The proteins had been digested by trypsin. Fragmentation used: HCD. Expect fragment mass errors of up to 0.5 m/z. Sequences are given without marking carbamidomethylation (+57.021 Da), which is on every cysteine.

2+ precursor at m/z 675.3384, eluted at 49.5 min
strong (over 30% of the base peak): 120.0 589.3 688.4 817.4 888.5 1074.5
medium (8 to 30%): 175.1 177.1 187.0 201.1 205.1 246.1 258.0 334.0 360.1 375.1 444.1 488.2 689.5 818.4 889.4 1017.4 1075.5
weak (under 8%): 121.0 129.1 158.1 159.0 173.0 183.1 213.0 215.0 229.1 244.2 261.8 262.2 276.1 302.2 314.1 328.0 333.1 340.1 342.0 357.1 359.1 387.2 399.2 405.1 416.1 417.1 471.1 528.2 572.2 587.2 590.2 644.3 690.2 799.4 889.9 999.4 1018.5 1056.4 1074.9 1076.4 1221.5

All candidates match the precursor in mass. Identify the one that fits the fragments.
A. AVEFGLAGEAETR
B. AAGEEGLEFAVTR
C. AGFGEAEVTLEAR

Candidate C: AGFGEAEVTLEAR.

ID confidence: high, 99%
Assigned peaks: 175.1 [y1] | 246.1 [y2] | 375.1 [y3] | 488.2 [y4] | 589.3 [y5] | 688.4 [y6] | 817.4 [y7] | 888.5 [y8] | 1017.4 [y9] | 1074.5 [y10] | 1221.5 [y11] | 129.1 [b2] | 276.1 [b3] | 333.1 [b4] | 158.1 [y1-NH3] | 229.1 [y2-NH3] | 357.1 [y3-H2O] | 572.2 [y5-NH3] | 799.4 [y7-H2O] | 999.4 [y9-H2O] | 1056.4 [y10-H2O] | 258.0 [b3-H2O] | 444.1 [b5-H2O] | 644.3 [b7-H2O] | 120.0 [immonium F] | 590.2 [y5 M+1] | 689.5 [y6 M+1] | 818.4 [y7 M+1] | 889.4 [y8 M+1] | 1018.5 [y9 M+1]